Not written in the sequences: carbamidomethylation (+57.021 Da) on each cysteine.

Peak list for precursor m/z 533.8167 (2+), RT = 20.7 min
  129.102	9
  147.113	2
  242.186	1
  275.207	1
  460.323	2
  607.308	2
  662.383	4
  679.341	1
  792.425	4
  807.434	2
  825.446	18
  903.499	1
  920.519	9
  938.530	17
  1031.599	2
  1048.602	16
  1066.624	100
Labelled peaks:
| m/z | ion |
|---|---|
| 147.113 | y1 +K |
| 275.207 | y2 +K |
| 460.323 | y4 +GK |
| 662.383 | y6 +SD |
| 825.446 | y7 +Y |
| 938.530 | y8 +L |
| 242.186 | b2 +KL |
| 607.308 | b5 +YSD |
| 792.425 | b7 +GK |
| 920.519 | b8 +K |
| 129.102 | y1-H2O |
| 807.434 | y7-H2O |
| 903.499 | b8-NH3 |
| 1066.624 | p |
Possible sequences:
  KLYSDGKKK 99%
Theoretical neutral mass: 1065.6182 Da; Precursor error: +0.6 ppm; Share of listed intensity explained: 90%; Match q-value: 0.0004; From protein: Disintegrin and metalloproteinase domain-containing protein 10 (ADAM10, O14672); Stretches of unproven order: S4-D5, G6-K7

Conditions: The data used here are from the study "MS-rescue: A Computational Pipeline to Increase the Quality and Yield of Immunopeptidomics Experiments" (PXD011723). The sample was taken from Homo sapiens. Conditions of this sample: strain: Jurkat; material: cells; health: T-cell acute lymphoblastic leukemia; treatment: lysis with sodium deoxycholate; dose: 0.25% (w/v); extract: HLA class I immunoprecipitation (W6/32); fraction: pooled odd fractions. Protease treatment was omitted before the peptides were measured. The spectra were recorded on Orbitrap Fusion Lumos.